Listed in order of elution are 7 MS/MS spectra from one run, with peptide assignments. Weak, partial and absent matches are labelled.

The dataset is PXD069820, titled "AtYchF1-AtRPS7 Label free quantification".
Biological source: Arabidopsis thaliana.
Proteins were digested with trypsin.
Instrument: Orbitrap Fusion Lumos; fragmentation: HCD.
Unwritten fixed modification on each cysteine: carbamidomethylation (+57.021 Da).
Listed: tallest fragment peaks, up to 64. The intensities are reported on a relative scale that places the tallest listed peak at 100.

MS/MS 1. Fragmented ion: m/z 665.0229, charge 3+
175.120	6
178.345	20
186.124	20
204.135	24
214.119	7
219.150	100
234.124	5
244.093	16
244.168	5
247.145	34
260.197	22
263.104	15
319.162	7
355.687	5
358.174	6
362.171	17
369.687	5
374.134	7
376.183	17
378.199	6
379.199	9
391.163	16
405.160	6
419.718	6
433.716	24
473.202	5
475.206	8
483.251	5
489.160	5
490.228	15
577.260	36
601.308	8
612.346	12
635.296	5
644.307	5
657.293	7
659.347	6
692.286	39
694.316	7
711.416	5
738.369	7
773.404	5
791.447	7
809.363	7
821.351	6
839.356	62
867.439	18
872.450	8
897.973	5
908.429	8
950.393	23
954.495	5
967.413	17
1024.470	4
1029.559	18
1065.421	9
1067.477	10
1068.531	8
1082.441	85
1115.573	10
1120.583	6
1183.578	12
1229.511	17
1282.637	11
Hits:
1) KAVANQVVDNYYRPDLK	90%
Calculated mass: 1992.0429 Da
Precursor mass error: +2.0 ppm
From protein: Large ribosomal subunit protein eL28z (RPL28A, O82204)
Residues whose order the peaks leave open: K1-Q6, Y12-D15, L16-K17
Fragment annotation: y2 (260.197), y6 (791.447), y7 (954.495), y8 (1068.531), y9 (1183.578), y10 (1282.637), b6 (612.346), b7 (711.416), b15^2+ (867.439), precursor-NH3^3+ (659.347)

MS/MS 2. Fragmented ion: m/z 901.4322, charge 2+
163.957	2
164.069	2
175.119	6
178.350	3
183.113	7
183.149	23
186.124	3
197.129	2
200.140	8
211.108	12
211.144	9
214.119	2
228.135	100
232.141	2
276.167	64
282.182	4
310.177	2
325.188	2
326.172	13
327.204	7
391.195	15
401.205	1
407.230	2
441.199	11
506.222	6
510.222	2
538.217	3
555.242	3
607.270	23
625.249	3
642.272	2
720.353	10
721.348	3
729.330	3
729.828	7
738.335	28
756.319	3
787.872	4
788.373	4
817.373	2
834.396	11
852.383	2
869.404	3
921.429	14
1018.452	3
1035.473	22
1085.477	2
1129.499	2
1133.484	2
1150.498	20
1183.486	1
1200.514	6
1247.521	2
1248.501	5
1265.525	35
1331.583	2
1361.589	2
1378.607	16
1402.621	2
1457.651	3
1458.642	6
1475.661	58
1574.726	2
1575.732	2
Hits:
1) LNVPLDDNSNITDDTR	99%
Calculated mass: 1800.8490 Da
Precursor mass error: +0.5 ppm
Residues whose order the peaks leave open: L1-N2
Fragment annotation: y1 (175.119), y2 (276.167), y3 (391.195), y4 (506.222), y5 (607.270), y6 (720.353), y7 (834.396), y8 (921.429), y9 (1035.473), y10 (1150.498), y11 (1265.525), y12 (1378.607), y13 (1475.661), y13^2+ (738.335), y14 (1574.726), y14^2+ (787.872), b2 (228.135), b3 (327.204), y7-NH3 (817.373), y9-NH3 (1018.452), y11-H2O (1247.521), y11-NH3 (1248.501), y12-NH3 (1361.589), y13-H2O (1457.651), y13-NH3 (1458.642), y13-H2O^2+ (729.330), y13-NH3^2+ (729.828), b2-NH3 (211.108), b3-NH3 (310.177), b4-NH3 (407.230), a2 (200.140), int PL-CO (183.149), int NV-CO (186.124), int VP (197.129), int PL (211.144), int NV (214.119), int PLD (326.172), int PLDD (441.199), int PLDDN (555.242), int PLDDNS (642.272), y14^2+ M+1 (788.373), y14 M+1 (1575.732)

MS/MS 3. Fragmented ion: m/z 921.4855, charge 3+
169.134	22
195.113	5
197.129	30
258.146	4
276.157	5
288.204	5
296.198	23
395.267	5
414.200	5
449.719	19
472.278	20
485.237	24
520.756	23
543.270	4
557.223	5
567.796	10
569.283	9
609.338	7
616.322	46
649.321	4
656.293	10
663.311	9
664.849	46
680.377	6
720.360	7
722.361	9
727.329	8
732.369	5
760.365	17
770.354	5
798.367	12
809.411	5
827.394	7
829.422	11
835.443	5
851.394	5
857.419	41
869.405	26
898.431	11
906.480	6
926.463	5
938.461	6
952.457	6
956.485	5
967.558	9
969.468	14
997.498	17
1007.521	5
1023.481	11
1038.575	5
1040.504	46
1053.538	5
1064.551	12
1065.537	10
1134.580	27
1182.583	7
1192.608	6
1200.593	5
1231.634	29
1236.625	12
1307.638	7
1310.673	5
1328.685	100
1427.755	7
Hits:
1) (carb)-KPEDGSAVAAAPVVVPPPVEEAHPVEK	70%
Fragment annotation: y2 (276.157), y4 (472.278), y5 (609.338), y6 (680.377), y7 (809.411), y8 (938.461), y10 (1134.580), y10^2+ (567.796), y11 (1231.634), y11^2+ (616.322), y12 (1328.685), y12^2+ (664.849), y13 (1427.755), b8 (827.394), b8^2+ (414.200), b9 (898.431), b9^2+ (449.719), b10 (969.468), b10^2+ (485.237), b11 (1040.504), b11^2+ (520.756), b12^2+ (569.283), b13 (1236.625), y2-H2O (258.146), y12-H2O (1310.673), b11-NH3 (1023.481), int PV-CO (169.134), int PP (195.113), int PV (197.129), int PVV (296.198), int PVVV (395.267), int PEDGSA (557.223), int PPPVEE (649.321), int PVEEAH (663.311)

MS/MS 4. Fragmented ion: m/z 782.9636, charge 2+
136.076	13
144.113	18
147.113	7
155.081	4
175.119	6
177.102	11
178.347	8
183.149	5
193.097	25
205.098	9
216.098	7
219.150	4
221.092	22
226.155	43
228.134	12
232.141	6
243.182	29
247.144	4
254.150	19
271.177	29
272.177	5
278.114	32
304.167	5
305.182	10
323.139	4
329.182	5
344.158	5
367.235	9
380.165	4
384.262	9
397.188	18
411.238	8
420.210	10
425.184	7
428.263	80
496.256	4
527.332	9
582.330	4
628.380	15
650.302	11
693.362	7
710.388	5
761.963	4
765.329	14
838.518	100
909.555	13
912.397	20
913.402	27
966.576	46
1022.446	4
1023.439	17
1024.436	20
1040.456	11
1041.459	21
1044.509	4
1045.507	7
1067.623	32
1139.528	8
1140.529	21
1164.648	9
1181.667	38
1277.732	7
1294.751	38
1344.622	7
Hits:
1) (carb)-KVLNTGAPITVPVGR	75%
2) K(carb)VLNTGAPITVPVGR	15%
Localization is not certain.
Fragment annotation for the first candidate: y1 (175.119), y2 (232.141), y4 (428.263), y5 (527.332), y6 (628.380), y8 (838.518), y9 (909.555), y10 (966.576), y11 (1067.623), y12 (1181.667), y13 (1294.751), b2 (271.177), b3 (384.262), y4-NH3 (411.238), y12-NH3 (1164.648), y13-NH3 (1277.732), b2-NH3 (254.150), b3-NH3 (367.235), b5-NH3 (582.330), b7-NH3 (710.388), a1 (144.113), a2 (243.182), int NT (216.098), int LN (228.134), int LNT (329.182), int NTGA (344.158)

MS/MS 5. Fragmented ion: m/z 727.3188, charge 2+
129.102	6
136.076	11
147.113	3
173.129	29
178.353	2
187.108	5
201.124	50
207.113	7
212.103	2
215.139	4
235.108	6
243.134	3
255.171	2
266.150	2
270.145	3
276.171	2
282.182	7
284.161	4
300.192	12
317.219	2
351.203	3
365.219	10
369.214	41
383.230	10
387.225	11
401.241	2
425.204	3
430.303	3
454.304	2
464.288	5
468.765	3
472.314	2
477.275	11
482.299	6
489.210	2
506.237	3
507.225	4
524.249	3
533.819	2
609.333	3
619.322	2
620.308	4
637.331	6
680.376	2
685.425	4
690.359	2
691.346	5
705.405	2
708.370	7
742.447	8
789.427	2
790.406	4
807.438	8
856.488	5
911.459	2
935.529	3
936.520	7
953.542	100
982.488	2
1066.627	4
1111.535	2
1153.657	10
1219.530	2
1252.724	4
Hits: unknown

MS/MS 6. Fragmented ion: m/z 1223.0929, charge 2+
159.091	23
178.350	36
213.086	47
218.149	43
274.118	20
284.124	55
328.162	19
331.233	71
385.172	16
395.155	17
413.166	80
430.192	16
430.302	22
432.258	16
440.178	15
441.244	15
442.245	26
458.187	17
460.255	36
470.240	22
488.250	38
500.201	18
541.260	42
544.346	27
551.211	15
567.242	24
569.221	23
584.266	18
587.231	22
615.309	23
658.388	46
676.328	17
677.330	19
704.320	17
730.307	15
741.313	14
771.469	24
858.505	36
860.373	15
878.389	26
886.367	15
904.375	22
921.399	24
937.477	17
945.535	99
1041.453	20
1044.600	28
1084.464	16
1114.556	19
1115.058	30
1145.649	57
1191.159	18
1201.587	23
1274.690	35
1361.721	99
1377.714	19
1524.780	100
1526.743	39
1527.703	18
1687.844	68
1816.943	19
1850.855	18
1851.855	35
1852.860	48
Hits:
1) SSPDAEK(carb)YYSETVSSLNNVLAK	90%
Calculated mass: 2444.1707 Da
Precursor mass error: +0.2 ppm
Residues whose order the peaks leave open: S1-A5, A21-K22
Fragment annotation: y2 (218.149), y3 (331.233), y4 (430.302), y5 (544.346), y6 (658.388), y7 (771.469), y8 (858.505), y9 (945.535), y10 (1044.600), y11 (1145.649), y12 (1274.690), y13 (1361.721), y14 (1524.780), y15 (1687.844), b5 (458.187), b6 (587.231), b8 (921.399), b9 (1084.464), b5-H2O (440.178), b6-H2O (569.221), b7-NH3 (741.313), b8-NH3 (904.375), a5 (430.192), int PD (213.086), int PDA (284.124), int NNV (328.162), int PDAE (413.166), int LNNV (441.244), int PDAEK(carb) (584.266)

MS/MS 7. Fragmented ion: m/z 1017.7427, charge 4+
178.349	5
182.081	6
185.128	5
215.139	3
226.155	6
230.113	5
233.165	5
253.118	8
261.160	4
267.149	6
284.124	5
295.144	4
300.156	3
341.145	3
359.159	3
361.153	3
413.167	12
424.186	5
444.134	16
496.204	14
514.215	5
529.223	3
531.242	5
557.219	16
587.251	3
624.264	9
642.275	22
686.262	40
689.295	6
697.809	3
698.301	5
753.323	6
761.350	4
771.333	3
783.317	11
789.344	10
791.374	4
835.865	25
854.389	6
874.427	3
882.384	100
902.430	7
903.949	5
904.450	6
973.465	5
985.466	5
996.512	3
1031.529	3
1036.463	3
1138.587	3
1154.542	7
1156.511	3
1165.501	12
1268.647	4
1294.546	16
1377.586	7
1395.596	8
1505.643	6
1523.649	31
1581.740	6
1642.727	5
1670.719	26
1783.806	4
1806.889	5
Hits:
1) FFEGTAEQMYQSLCVTLAALPKPTQVYCGHEYTVK isolated at M+1	60%
Fragment annotation: y9 (1156.511), y13 (1581.740), y13^2+ (791.374), y15 (1806.889), y15^2+ (903.949), y18^2+ (1031.529), y20^2+ (1138.587), b2 (295.144), b3 (424.186), a2 (267.149), y15^2+ M+1 (904.450)